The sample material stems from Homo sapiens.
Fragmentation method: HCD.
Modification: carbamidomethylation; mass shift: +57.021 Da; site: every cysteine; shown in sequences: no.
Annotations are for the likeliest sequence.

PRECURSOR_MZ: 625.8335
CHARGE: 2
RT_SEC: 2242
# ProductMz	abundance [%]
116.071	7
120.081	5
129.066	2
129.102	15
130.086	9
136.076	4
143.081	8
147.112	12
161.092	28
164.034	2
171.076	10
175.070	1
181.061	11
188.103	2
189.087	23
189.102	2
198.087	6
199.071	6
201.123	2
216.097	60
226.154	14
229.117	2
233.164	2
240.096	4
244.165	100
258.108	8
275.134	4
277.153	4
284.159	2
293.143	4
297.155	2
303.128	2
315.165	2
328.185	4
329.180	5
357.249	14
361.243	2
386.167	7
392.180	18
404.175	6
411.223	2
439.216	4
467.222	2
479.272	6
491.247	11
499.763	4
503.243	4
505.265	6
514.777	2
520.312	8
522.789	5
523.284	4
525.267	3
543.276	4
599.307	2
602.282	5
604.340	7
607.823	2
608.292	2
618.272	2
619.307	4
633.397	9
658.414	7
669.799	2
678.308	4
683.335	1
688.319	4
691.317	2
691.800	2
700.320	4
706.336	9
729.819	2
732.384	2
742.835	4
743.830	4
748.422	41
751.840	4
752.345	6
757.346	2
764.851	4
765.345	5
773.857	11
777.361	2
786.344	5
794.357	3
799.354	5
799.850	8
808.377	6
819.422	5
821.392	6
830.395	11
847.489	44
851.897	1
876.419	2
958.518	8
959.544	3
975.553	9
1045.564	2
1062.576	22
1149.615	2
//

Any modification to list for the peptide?
No, none to report.

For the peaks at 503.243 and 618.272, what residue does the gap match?
For a gap of 115.029, the match is aspartate (D), with residue mass 115.027.

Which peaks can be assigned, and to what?
m/z 129.102: y_1-H2O
m/z 130.086: y_1-NH3
m/z 136.076: immonium Y
m/z 147.112: y_1
m/z 161.092: a_2
m/z 171.076: b_2-H2O
m/z 175.070: SS internal
m/z 188.103: SQ-CO internal
m/z 189.087: b_2
m/z 198.087: SQ-H2O internal
m/z 201.123: DL-CO internal
m/z 216.097: SQ internal
m/z 226.154: y_2-H2O
m/z 229.117: DL internal
m/z 244.165: y_2
m/z 258.108: b_3-H2O
m/z 277.153: LY internal
m/z 297.155: SQV-H2O internal
m/z 303.128: SSQ internal
m/z 315.165: SQV internal
m/z 328.185: VDL internal
m/z 357.249: y_3
m/z 386.167: b_4-H2O
m/z 392.180: DLY internal
m/z 404.175: b_4
m/z 479.272: y_8-H2O^2+
m/z 491.247: VDLY internal
m/z 503.243: b_5
m/z 505.265: DLYI internal
m/z 520.312: y_4
m/z 522.789: y_9-H2O^2+
m/z 523.284: y_9-NH3^2+
m/z 618.272: b_6
m/z 633.397: y_5
m/z 748.422: y_6
m/z 847.489: y_7
m/z 958.518: y_8-NH3
m/z 975.553: y_8
m/z 1045.564: y_9-NH3
m/z 1062.576: y_9
m/z 1149.615: y_10

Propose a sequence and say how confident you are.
{"TSSQVDLYIPK": "99%"}

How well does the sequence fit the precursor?
Error in ppm: -2.4 (calculated m/z 625.8350).

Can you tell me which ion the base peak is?
m/z 244.165 represents y_2, namely the last 2 residues (PK), charge 1+.

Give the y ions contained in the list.
y1, y2, y3, y4, y5, y6, y7, y8, y9 and y10.